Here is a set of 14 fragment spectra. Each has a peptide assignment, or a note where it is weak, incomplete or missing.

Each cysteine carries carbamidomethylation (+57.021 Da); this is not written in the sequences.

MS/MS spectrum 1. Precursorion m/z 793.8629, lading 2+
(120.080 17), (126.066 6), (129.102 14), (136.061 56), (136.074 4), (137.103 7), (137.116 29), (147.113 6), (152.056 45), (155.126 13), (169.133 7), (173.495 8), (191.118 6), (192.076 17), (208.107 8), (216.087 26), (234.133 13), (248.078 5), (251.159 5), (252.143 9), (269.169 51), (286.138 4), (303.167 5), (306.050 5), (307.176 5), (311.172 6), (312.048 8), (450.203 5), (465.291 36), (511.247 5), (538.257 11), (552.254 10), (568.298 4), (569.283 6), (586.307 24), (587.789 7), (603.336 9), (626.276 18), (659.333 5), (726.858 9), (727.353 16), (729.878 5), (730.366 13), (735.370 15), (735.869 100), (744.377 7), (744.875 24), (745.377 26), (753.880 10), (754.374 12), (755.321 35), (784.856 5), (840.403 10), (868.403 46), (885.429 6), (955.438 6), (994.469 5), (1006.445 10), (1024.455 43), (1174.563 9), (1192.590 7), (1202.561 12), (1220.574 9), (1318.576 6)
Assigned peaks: [(155.126, "y(1)+ +K[Label:13C(6)15N(2)]"), (269.169, "y(2)+ +N"), (465.291, "y(4)+ +PV"), (511.247, "b(4)+"), (626.276, "b(5)+ +D"), (755.321, "b(6)+ +E"), (868.403, "b(7)+ +I"), (955.438, "b(8)+ +S"), (1318.576, "b(11)+ +S[Phospho]PV"), (137.116, "y(1)-H2O+"), (251.159, "y(2)-H2O+"), (252.143, "y(2)-NH3+"), (311.172, "y(6)-H3PO4++"), (1024.455, "b(9)-H3PO4+"), (1220.574, "b(11)-H3PO4+"), (840.403, "a(7)+"), (744.875, "precursor-H3PO4++"), (784.856, "precursor-H2O++"), (745.377, "precursor-H3PO4++ isotope")]
Best candidate: R[Label:13C(6)15N(4)]SQEDEISS[Phospho]PVNK[Label:13C(6)15N(2)]
Assignment confidence: 0.98
Chemical formula: C48[13C]12H102N13[15N]6O28P
Backbone bonds with an ion: 8 of 12
Protein match: Telomere-associated protein RIF1 (RIF1, Q5UIP0)
Stretches of unproven order: R1-E4, P10-V11

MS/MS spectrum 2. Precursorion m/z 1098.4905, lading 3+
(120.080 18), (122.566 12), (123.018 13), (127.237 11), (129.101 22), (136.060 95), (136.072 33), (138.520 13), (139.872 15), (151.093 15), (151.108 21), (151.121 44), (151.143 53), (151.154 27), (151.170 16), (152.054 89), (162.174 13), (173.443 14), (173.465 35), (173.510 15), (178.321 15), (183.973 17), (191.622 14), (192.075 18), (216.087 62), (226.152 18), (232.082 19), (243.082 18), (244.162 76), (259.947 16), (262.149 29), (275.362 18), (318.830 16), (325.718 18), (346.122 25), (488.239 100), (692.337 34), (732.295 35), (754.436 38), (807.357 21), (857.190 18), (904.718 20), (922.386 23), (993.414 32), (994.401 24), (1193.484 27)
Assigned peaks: none made
Best candidate: unknown

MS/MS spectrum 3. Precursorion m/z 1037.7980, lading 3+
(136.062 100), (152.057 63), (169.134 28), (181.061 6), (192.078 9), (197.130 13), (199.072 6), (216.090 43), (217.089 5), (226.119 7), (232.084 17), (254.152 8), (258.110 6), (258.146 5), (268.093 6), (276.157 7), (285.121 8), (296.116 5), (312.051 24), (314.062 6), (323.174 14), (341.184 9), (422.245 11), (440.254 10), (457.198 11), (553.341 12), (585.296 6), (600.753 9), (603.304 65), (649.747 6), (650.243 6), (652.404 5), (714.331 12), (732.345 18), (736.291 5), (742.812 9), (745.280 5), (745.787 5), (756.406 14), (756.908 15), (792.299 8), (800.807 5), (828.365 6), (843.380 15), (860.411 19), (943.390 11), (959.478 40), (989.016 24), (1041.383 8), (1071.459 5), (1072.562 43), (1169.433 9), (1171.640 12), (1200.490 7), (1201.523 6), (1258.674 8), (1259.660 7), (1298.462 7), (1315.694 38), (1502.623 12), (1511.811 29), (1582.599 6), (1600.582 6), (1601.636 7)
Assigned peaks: [(276.157, "y(2)+ +EK"), (603.304, "y(5)+ +PTE"), (732.345, "y(6)+ +E"), (860.411, "y(7)+ +Q"), (959.478, "y(8)+ +V"), (1072.562, "y(9)+ +I"), (1171.640, "y(10)+ +V"), (1258.674, "y(11)+ +S"), (1315.694, "y(12)+ +G"), (1511.811, "y(14)+ +PV"), (756.406, "y(14)++"), (1041.383, "b(9)+"), (1169.433, "b(10)+ +Q"), (1298.462, "b(11)+ +E"), (649.747, "b(11)++"), (1600.582, "b(14)+ +SSQ"), (800.807, "b(14)++"), (258.146, "y(2)-H2O+"), (585.296, "y(5)-H2O+"), (843.380, "y(7)-NH3+"), (199.072, "b(2)-NH3+"), (285.121, "b(3)-H3PO4+"), (714.331, "b(7)-H3PO4+"), (828.365, "b(8)-H3PO4+"), (943.390, "b(9)-H3PO4+"), (1071.459, "b(10)-H3PO4+"), (1200.490, "b(11)-H3PO4+"), (600.753, "b(11)-H3PO4++"), (1502.623, "b(14)-H3PO4+"), (1582.599, "b(14)-H2O+"), (792.299, "b(14)-NH3++"), (169.134, "int. PV-CO"), (197.130, "int. PV"), (226.119, "int. QP"), (254.152, "int. PVG"), (258.110, "int. QE"), (341.184, "int. PVGS"), (440.254, "int. PVGSV"), (457.198, "int. EPTE"), (553.341, "int. PVGSVI"), (650.243, "b(11)++ isotope"), (756.908, "y(14)++ isotope"), (1259.660, "y(11)+ isotope")]
Best candidate: SQS[Phospho]SERGNDQESSQPVGSVIVQEPTEEK
Assignment confidence: 0.55
Lower-ranked matches: SQSS[Phospho]ERGNDQESSQPVGSVIVQEPTEEK (0.40)
The doubt is over which residue is modified.

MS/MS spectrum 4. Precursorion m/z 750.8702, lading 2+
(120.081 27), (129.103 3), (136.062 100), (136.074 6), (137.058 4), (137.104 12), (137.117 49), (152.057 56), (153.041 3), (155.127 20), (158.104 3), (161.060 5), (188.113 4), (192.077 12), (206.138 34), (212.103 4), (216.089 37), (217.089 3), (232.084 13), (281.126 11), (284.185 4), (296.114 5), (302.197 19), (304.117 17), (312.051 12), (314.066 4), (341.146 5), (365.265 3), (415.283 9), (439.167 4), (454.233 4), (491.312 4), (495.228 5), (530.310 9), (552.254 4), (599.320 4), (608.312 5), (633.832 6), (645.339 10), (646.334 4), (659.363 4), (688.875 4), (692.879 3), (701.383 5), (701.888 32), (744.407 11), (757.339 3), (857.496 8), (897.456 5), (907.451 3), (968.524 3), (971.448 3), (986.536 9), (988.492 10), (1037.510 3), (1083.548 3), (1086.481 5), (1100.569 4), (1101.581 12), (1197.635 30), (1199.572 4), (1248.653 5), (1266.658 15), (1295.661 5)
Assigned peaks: [(155.127, "y(1)+ +K[Label:13C(6)15N(2)]"), (302.197, "y(2)+ +F"), (415.283, "y(3)+ +L"), (530.310, "y(4)+ +D"), (645.339, "y(5)+ +D"), (744.407, "y(6)+ +V"), (857.496, "y(7)+ +L"), (986.536, "y(8)+ +E"), (1100.569, "y(9)+ +N"), (1197.635, "y(10)+ +P"), (599.320, "y(10)++"), (304.117, "b(2)+ +K[Label:13C(6)15N(2)]S[Phospho]"), (757.339, "b(6)+"), (971.448, "b(8)+ +VD"), (137.117, "y(1)-H2O+"), (284.185, "y(2)-H2O+"), (968.524, "y(8)-H2O+"), (1083.548, "y(9)-NH3+"), (1266.658, "y(11)-H3PO4+"), (633.832, "y(11)-H3PO4++"), (206.138, "b(2)-H3PO4+"), (659.363, "b(6)-H3PO4+"), (988.492, "b(9)-H3PO4+"), (1101.581, "b(10)-H3PO4+"), (1248.653, "b(11)-H3PO4+"), (701.888, "precursor-H3PO4++"), (212.103, "int. PN"), (341.146, "int. PNE"), (454.233, "int. PNEL"), (120.081, "immonium F"), (646.334, "y(5)+ isotope")]
Best candidate: K[Label:13C(6)15N(2)]S[Phospho]PNELVDDLFK[Label:13C(6)15N(2)]
Assignment confidence: 0.99
Chemical formula: C51[13C]12H102N11[15N]4O24P
Backbone bonds with an ion: 10 of 11
Protein match: NSFL1 cofactor p47 (NSFL1C, Q9UNZ2)
Stretches of unproven order: K1-S2

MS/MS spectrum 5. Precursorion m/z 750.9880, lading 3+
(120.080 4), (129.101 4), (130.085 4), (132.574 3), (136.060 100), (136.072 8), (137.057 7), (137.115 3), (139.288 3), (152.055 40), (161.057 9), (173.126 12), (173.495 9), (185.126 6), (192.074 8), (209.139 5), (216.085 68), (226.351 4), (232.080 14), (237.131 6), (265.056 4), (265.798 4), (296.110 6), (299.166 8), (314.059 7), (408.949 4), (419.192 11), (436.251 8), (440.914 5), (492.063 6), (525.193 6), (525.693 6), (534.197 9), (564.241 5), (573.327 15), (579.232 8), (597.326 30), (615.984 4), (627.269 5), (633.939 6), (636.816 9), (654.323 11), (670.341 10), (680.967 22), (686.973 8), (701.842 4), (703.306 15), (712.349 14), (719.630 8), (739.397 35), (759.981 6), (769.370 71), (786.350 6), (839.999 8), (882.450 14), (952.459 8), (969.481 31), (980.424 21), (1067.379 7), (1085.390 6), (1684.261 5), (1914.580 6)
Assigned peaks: none made
Best candidate: unknown

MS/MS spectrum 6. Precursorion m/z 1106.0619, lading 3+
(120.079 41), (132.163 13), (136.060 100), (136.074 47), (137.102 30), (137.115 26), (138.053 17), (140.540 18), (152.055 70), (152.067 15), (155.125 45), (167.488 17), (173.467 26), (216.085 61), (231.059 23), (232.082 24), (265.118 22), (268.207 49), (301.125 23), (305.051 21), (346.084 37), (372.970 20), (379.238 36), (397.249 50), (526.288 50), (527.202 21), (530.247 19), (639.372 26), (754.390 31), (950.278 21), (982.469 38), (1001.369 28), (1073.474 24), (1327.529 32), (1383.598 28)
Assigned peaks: none made
Best candidate: none found

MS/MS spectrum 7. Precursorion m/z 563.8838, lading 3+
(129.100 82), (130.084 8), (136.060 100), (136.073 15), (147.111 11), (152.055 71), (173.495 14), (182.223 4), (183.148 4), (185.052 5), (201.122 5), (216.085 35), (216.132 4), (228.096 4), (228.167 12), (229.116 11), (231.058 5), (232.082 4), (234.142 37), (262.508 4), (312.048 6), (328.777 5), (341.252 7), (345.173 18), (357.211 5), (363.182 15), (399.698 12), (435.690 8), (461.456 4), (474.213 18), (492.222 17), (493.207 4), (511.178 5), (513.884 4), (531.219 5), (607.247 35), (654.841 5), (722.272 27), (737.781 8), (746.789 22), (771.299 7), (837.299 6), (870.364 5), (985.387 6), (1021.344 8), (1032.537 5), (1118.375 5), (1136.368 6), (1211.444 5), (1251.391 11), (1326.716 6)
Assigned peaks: [(147.111, "y(1)+ +K"), (234.142, "y(2)+ +S"), (363.182, "y(3)+ +E"), (492.222, "y(4)+ +E"), (607.247, "y(5)+ +D"), (722.272, "y(6)+ +D"), (837.299, "y(7)+ +D"), (228.167, "b(2)+ +VK"), (341.252, "b(3)+ +L"), (129.100, "y(1)-H2O+"), (130.084, "y(1)-NH3+"), (216.132, "y(2)-H2O+"), (345.173, "y(3)-H2O+"), (474.213, "y(4)-H2O+"), (1021.344, "y(9)-H3PO4+"), (511.178, "y(9)-H3PO4++"), (1136.368, "y(10)-H3PO4+"), (1251.391, "y(11)-H3PO4+"), (746.789, "y(13)-H3PO4++"), (870.364, "b(8)-H3PO4+"), (435.690, "b(8)-H3PO4++"), (985.387, "b(9)-H3PO4+"), (493.207, "b(9)-H3PO4++"), (531.219, "precursor-H3PO4+++"), (201.122, "int. LD-CO"), (229.116, "int. LD"), (231.058, "int. DD"), (357.211, "int. KLD")]
Best candidate: VKLDDDS[Phospho]DDDEESK
Assignment confidence: 0.99
Chemical formula: C63H101N16O36P
Backbone bonds with an ion: 9 of 13
Protein match: Splicing factor, suppressor of white-apricot homolog (SFSWAP, Q12872)
Stretches of unproven order: V1-K2, D4-S7

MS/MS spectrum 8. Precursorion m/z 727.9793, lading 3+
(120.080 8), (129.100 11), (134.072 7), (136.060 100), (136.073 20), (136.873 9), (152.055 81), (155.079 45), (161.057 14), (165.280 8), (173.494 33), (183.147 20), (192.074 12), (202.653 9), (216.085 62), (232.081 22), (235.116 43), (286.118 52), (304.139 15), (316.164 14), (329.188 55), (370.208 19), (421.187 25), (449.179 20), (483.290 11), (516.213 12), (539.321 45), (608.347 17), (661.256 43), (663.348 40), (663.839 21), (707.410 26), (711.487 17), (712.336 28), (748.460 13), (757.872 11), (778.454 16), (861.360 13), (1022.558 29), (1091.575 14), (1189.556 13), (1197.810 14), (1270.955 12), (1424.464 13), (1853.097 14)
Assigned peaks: [(329.188, "y(3)+ +PGR"), (539.321, "y(5)+ +PI"), (155.079, "b(2)+ +PG"), (286.118, "b(3)+ +M"), (449.179, "b(4)+ +Y"), (661.256, "b(6)+ +PD"), (608.347, "y(6)-H3PO4+"), (707.410, "y(7)-H3PO4+"), (1022.558, "y(10)-H3PO4+"), (1189.556, "y(11)-H3PO4+"), (712.336, "y(13)-H3PO4++"), (421.187, "a(4)+"), (316.164, "int. PFA"), (120.080, "immonium F"), (136.073, "immonium Y")]
Best candidate: PGMYPDPHS[Phospho]PFAVS[Phospho]PIPGR
Assignment confidence: 0.99
Chemical formula: C93H138N24O31P2S
Backbone bonds with an ion: 6 of 18
Protein match: ETS translocation variant 3 (ETV3, P41162)
Stretches of unproven order: P1-G2, P5-D6, P7-S14, P15-I16, P17-R19

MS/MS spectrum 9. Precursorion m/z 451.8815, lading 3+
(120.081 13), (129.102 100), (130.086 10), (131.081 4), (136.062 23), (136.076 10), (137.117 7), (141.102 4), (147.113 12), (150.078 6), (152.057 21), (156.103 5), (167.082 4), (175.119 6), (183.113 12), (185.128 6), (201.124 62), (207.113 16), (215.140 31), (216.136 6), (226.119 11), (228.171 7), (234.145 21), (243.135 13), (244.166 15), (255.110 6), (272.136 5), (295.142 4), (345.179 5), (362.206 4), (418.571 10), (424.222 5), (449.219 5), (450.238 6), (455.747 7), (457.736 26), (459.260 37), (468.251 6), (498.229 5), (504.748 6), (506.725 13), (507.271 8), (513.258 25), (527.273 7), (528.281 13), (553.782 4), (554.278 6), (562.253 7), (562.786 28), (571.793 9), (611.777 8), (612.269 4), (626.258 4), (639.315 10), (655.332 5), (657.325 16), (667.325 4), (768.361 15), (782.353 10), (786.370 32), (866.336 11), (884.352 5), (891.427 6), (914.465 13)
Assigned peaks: [(147.113, "y(1)+ +K"), (234.145, "y(2)+ +S"), (362.206, "y(3)+ +Q"), (459.260, "y(4)+ +P"), (626.258, "y(5)+ +S[Phospho]"), (884.352, "y(7)+ +EE"), (506.725, "y(8)++ +K"), (243.135, "b(2)+ +IE"), (129.102, "y(1)-H2O+"), (130.086, "y(1)-NH3+"), (216.136, "y(2)-H2O+"), (345.179, "y(3)-NH3+"), (528.281, "y(5)-H3PO4+"), (657.325, "y(6)-H3PO4+"), (786.370, "y(7)-H3PO4+"), (866.336, "y(7)-H2O+"), (914.465, "y(8)-H3PO4+"), (457.736, "y(8)-H3PO4++"), (507.271, "y(9)-H3PO4++"), (571.793, "y(10)-H3PO4++"), (611.777, "y(10)-H2O++"), (612.269, "y(10)-NH3++"), (215.140, "a(2)+")]
Best candidate: IEVKEES[Phospho]PQSK
Assignment confidence: 0.99
Chemical formula: C54H93N14O24P
Backbone bonds with an ion: 8 of 10
Protein match: Protein 4.1 (EPB41, P11171)
Stretches of unproven order: I1-E2

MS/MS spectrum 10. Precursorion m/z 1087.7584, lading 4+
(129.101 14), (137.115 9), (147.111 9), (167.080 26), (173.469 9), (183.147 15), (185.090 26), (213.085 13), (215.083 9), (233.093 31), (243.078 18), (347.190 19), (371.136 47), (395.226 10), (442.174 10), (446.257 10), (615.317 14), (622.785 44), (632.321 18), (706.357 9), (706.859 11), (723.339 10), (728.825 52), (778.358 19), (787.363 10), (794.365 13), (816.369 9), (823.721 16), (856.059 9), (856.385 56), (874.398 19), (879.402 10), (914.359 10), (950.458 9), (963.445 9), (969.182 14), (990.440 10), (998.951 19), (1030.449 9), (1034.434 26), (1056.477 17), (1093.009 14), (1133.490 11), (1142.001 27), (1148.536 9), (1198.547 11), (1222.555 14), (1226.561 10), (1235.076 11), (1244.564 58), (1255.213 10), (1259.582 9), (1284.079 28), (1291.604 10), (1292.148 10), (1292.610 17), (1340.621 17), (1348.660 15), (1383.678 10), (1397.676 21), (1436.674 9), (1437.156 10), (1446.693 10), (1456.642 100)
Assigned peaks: none made
Best candidate: not identified

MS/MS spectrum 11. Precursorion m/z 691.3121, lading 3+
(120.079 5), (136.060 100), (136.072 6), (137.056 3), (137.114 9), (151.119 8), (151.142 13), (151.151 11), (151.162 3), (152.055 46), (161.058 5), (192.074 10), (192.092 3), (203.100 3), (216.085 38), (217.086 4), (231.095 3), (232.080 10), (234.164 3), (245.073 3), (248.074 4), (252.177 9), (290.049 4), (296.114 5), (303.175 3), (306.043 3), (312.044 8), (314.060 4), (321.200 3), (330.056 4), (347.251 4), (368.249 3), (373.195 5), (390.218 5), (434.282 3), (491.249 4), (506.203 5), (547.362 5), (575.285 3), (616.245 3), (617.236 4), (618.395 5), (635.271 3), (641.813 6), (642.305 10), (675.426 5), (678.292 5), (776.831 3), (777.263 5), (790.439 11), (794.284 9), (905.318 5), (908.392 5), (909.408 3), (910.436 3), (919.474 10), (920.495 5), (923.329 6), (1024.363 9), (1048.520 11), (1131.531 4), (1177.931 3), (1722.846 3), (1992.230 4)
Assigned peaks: [(252.177, "y(2)+ +PK[Label:13C(6)15N(2)]"), (506.203, "y(4)+ +SS[Phospho]"), (794.284, "y(6)+ +CQ"), (923.329, "y(7)+ +E"), (1024.363, "y(8)+ +T"), (234.164, "b(2)+ +K[Label:13C(6)15N(2)]P"), (347.251, "b(3)+ +L"), (434.282, "b(4)+ +S"), (547.362, "b(5)+ +L"), (618.395, "b(6)+ +A"), (675.426, "b(7)+ +G"), (790.439, "b(8)+ +D"), (919.474, "b(9)+ +E"), (1048.520, "b(10)+ +E"), (575.285, "b(11)++ +T"), (137.114, "y(1)-H2O+"), (321.200, "y(3)-H3PO4+"), (616.245, "y(5)-H2O+"), (617.236, "y(5)-NH3+"), (777.263, "y(6)-NH3+"), (905.318, "y(7)-H2O+"), (1131.531, "b(11)-H2O+")]
Best candidate: K[Label:13C(6)15N(2)]PLSLAGDEETECQSS[Phospho]PK[Label:13C(6)15N(2)]
Assignment confidence: 0.90
Lower-ranked matches: K[Label:13C(6)15N(2)]PLSLAGDEETECQS[Phospho]SPK[Label:13C(6)15N(2)] (0.10)
The doubt is over which residue is modified.
Chemical formula: C69[13C]12H135N18[15N]4O36PS
Backbone bonds with an ion: 13 of 17
Protein match: tRNA 2'-phosphotransferase 1 (TRPT1, Q86TN4)
Stretches of unproven order: K1-P2, C13-Q14, S15-S16, P17-K18

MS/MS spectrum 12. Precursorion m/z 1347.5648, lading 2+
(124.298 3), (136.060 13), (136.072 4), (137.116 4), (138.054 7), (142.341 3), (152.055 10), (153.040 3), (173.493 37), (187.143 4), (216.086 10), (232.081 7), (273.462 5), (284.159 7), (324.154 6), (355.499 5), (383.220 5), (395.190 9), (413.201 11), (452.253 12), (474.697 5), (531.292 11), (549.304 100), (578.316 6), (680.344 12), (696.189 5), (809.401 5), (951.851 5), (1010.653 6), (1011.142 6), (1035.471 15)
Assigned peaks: none made
Best candidate: none found

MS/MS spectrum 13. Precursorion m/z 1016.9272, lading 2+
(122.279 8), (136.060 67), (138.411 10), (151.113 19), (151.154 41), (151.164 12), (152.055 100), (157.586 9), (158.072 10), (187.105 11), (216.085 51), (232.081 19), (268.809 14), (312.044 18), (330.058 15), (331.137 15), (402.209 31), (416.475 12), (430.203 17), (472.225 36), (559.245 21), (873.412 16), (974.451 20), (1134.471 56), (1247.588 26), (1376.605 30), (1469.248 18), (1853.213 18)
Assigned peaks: none made
Best candidate: no reliable match

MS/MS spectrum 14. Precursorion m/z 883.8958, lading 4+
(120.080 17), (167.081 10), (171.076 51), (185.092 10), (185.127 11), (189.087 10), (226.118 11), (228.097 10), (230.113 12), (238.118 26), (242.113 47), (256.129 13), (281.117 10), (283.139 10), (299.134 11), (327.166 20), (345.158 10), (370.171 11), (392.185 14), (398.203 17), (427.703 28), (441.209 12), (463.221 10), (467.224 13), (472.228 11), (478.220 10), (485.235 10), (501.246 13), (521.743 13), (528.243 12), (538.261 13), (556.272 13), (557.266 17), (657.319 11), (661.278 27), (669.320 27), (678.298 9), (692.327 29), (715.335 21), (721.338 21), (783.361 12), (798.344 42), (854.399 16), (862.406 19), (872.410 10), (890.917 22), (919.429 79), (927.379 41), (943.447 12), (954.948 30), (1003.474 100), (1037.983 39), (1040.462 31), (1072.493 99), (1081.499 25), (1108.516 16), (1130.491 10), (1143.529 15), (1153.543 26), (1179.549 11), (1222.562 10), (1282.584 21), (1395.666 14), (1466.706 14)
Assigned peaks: [(185.127, "y(1)+ +R[Label:13C(6)15N(4)]"), (345.158, "y(2)+ +C"), (501.246, "y(4)+ +GV"), (661.278, "y(5)+ +C"), (798.344, "y(6)+ +H"), (927.379, "y(7)+ +E"), (1040.462, "y(8)+ +L"), (1153.543, "y(9)+ +L"), (1282.584, "y(10)+ +E"), (1395.666, "y(11)+ +L"), (1466.706, "y(12)+ +A"), (556.272, "y(14)+++ +AE"), (862.406, "y(15)++ +G"), (890.917, "y(16)++ +G"), (919.429, "y(17)++ +G"), (954.948, "y(18)++ +A"), (1003.474, "y(19)++ +P"), (669.320, "y(19)+++"), (1130.491, "y(21)++ +SS[Phospho]"), (189.087, "b(2)+ +ST"), (657.319, "b(8)+"), (1037.983, "y(20)-H3PO4++"), (1081.499, "y(21)-H3PO4++"), (171.076, "b(2)-H2O+"), (242.113, "b(3)-H2O+"), (167.081, "int. PS-H2O"), (185.092, "int. PS"), (226.118, "int. PAG"), (230.113, "int. SAA"), (238.118, "int. APS-H2O"), (256.129, "int. APS"), (283.139, "int. PAGG"), (327.166, "int. APSA"), (398.203, "int. PSAAA"), (485.235, "int. PSAAAS")]
Best candidate: STAPSAAASASASAAASS[Phospho]PAGGGAEALELLEHCGVCR[Label:13C(6)15N(4)]
Assignment confidence: 0.80
Lower-ranked matches: STAPSAAASAS[Phospho]ASAAASSPAGGGAEALELLEHCGVCR[Label:13C(6)15N(4)] (0.05); STAPSAAAS[Phospho]ASASAAASSPAGGGAEALELLEHCGVCR[Label:13C(6)15N(4)] (0.05)
The doubt is over which residue is modified.
Protein match: Transcription intermediary factor 1-beta (TRIM28, Q13263)

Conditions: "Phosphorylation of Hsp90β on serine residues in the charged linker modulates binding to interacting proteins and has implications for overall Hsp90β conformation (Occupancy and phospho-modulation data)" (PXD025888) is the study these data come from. Organism: Homo sapiens. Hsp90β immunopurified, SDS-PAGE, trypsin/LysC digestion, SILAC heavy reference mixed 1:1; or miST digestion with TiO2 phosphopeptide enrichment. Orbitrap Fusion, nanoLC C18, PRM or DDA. Instrument: Orbitrap Fusion.